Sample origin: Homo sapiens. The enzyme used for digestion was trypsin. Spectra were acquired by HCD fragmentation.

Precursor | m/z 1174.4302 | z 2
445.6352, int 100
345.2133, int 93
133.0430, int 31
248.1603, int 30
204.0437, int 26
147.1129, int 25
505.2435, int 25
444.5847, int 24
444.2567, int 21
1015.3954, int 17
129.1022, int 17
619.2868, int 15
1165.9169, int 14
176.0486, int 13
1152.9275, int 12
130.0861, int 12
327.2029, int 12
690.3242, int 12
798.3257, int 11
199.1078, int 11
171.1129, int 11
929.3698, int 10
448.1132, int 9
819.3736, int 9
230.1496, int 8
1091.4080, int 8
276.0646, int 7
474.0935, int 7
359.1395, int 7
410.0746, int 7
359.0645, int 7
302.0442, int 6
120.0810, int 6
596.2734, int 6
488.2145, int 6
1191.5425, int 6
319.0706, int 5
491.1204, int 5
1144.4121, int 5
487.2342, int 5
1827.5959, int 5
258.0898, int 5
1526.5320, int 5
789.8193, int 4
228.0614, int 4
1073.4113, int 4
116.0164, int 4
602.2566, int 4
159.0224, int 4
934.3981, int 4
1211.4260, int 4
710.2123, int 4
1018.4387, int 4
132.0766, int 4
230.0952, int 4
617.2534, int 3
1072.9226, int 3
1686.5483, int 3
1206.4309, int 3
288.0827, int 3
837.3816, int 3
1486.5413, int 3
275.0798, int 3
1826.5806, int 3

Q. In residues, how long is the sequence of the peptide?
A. Residues: 19.

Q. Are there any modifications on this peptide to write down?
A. Yes, record carbamylation on the N-terminus, carbamidomethylation on C1, carbamidomethylation on C7 and carbamidomethylation on C16.

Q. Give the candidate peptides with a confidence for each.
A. (carb)-C(cam)DGDFDC(cam)EDRTDEANC(cam)PTK
How sure: almost certain

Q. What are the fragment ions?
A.
  345.21 y3
  133.04 imm(C(cam))
  248.16 y2
  204.04 b1
  147.11 y1
  505.24 y4
  1015.40 y17^2
  129.10 y1-H2O
  619.29 y5
  1165.92 precursor-NH3^2
  176.05 a1
  130.09 y1-NH3
  327.20 y3-H2O
  690.32 y6
  798.33 y13^2
  199.11 int(PT)
  171.11 int(PT-CO)
  929.37 y15^2
  819.37 y7
  230.15 y2-H2O
  276.06 int(DC(cam))
  359.14 int(C(cam)PT)
  120.08 imm(F)
  596.27 y10^2
  488.21 y4-NH3
  1191.54 y10
  319.07 b2
  491.12 b4
  487.23 y4-H2O
  1827.60 b15-NH3 M+1
  258.09 int(C(cam)P)
  789.82 y13-NH3^2
  602.26 y5-NH3
  934.40 y8
  230.10 int(C(cam)P-CO)
  288.08 int(DGD)
  275.08 int(NC(cam))
  1826.58 b15-NH3

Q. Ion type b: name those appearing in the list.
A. b1, b2 and b4.

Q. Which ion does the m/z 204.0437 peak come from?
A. That peak, m/z 204.0437, is b1: the first residue (C), charge 1+.